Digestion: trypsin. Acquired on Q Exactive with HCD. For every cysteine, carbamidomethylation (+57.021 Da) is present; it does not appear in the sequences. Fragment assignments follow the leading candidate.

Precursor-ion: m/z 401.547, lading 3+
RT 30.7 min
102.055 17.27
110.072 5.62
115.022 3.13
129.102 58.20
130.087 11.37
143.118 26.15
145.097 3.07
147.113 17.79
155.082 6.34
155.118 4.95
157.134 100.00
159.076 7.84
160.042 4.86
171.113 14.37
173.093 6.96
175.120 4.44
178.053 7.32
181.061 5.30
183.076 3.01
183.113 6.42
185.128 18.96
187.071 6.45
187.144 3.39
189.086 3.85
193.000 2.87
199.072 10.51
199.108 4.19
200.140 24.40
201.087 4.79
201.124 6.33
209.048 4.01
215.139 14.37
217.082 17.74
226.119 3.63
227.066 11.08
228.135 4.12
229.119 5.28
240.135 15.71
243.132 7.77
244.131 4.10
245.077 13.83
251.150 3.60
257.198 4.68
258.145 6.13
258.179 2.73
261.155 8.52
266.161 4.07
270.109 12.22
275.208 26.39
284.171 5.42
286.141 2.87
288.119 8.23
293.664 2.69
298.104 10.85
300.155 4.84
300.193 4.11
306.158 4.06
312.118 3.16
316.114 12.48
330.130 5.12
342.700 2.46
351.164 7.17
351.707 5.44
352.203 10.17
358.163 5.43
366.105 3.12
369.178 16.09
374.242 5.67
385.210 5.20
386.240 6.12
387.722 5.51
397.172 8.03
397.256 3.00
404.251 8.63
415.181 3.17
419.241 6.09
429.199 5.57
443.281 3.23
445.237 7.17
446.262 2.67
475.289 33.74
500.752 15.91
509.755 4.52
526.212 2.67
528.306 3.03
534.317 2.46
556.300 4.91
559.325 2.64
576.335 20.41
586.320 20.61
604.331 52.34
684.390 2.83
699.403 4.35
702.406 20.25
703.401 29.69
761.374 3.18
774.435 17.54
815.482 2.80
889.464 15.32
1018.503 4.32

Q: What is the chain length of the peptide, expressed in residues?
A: The peptide is 11 residues long.

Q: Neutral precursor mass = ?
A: 1201.619 Da, where the mass equals 3 times (m/z − 1.00728).

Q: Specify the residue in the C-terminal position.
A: Lysine, K.

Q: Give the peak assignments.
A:
ion	m/z
E immonium	102.055
y1-H2O	129.102
y1-NH3	130.087
internal AV-CO	143.118
y1	147.113
a2	157.134
internal DA-CO	159.076
internal AV	171.113
internal EA-CO	173.093
internal EA-H2O	183.076
b2	185.128
internal DA	187.071
internal EA	201.087
internal VE-CO	201.124
internal LE-CO	215.139
internal ED-CO	217.082
internal ED-H2O	227.066
internal VE	229.119
internal EK-H2O	240.135
internal LE	243.132
internal ED	245.077
y2-H2O	257.198
internal EK	258.145
y2-NH3	258.179
y2	275.208
internal DAV	286.141
y5-H2O++	293.664
internal EDA-H2O	298.104
internal AVE	300.155
internal EAE-H2O	312.118
internal EDA	316.114
internal EAE	330.130
y6++	352.203
internal LED	358.163
y3-H2O	386.240
y7++	387.722
y3	404.251
internal EDAV	415.181
b4	429.199
y8++	445.237
y4	475.289
y9-H2O++	500.752
y9++	509.755
y5-H2O	586.320
y5	604.331
y6	703.401
y7	774.435
y8	889.464
y9	1018.503

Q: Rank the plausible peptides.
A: ALEDAVEAEKK, probability 0.99

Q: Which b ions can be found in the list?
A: b2 and b4.

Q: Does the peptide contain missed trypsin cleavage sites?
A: 1, namely after K10.

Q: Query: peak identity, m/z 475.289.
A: At m/z 475.289: y4, corresponding to the last 4 residues (AEKK), charge 1+.